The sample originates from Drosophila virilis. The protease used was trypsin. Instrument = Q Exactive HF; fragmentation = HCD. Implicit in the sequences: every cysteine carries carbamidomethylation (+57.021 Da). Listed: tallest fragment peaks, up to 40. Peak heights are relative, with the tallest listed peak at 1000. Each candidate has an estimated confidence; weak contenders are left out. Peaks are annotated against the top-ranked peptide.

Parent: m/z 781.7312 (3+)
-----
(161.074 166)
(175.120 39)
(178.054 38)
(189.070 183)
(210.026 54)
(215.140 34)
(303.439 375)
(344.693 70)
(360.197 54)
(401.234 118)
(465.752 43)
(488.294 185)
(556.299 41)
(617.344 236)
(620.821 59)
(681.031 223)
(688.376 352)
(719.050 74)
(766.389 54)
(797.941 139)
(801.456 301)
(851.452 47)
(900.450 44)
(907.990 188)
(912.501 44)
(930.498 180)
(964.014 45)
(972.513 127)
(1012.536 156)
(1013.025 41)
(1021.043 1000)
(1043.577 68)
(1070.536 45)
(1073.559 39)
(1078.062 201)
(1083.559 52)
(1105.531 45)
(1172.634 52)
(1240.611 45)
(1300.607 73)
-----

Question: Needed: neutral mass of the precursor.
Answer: 2342.172 Da. Working: subtract the proton mass 1.00728 from the m/z, then multiply by 3.

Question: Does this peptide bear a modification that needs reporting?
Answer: No modification to report.

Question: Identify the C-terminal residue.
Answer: R, that is, arginine.

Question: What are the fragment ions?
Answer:
* 175.120 = y1
* 360.197 = y3
* 488.294 = y4
* 617.344 = y5
* 688.376 = y6
* 344.693 = y6(2+)
* 801.456 = y7
* 401.234 = y7(2+)
* 930.498 = y8
* 465.752 = y8(2+)
* 1043.577 = y9
* 1172.634 = y10
* 851.452 = y14(2+)
* 907.990 = y15(2+)
* 972.513 = y16(2+)
* 1021.043 = y17(2+)
* 681.031 = y17(3+)
* 1078.062 = y18(2+)
* 189.070 = b2
* 1300.607 = b11
* 912.501 = y8-H2O
* 964.014 = y16-NH3(2+)
* 1012.536 = y17-NH3(2+)
* 161.074 = a2

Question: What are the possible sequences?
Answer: GMNPELERLMELELAEKQGR
Est. probability: 0.99
Runners-up: none found